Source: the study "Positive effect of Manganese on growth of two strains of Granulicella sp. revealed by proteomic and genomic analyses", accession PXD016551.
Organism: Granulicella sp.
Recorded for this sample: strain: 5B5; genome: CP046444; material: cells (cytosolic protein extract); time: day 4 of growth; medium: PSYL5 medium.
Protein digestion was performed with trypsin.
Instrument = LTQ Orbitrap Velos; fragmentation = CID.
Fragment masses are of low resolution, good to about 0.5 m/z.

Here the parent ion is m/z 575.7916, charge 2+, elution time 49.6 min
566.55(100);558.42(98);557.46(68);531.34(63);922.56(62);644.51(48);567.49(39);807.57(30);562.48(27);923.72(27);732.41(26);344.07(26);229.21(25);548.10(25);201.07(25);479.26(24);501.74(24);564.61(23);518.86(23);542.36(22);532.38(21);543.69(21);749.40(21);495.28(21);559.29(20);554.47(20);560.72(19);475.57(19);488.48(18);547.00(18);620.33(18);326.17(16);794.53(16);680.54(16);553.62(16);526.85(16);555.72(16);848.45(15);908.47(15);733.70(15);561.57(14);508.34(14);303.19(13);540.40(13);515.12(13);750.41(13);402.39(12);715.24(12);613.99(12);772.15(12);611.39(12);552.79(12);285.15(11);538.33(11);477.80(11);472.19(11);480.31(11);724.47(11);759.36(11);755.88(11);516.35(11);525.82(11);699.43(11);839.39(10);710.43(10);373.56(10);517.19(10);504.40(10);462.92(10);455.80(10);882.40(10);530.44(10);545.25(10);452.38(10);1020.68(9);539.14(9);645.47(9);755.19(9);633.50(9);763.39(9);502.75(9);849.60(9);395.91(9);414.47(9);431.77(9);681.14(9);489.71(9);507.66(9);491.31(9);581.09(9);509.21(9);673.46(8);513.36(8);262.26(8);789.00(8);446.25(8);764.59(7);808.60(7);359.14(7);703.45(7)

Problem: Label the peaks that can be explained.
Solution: {"303.19": "y2 +QR", "402.39": "y3 +V", "531.34": "y4 +E", "644.51": "y5 +I", "807.57": "y6 +Y", "922.56": "y7 +D", "229.21": "b2 +DI", "620.33": "b5 +DYI", "749.40": "b6 +E", "848.45": "b7 +V", "513.36": "y4-H2O", "326.17": "b3-H2O", "566.55": "prec-H2O 2+", "532.38": "y4 isotope", "645.47": "y5 isotope", "750.41": "b6 isotope", "808.60": "y6 isotope", "849.60": "b7 isotope", "923.72": "y7 isotope"}

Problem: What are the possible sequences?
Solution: {"DIDYIEVQR": 0.99}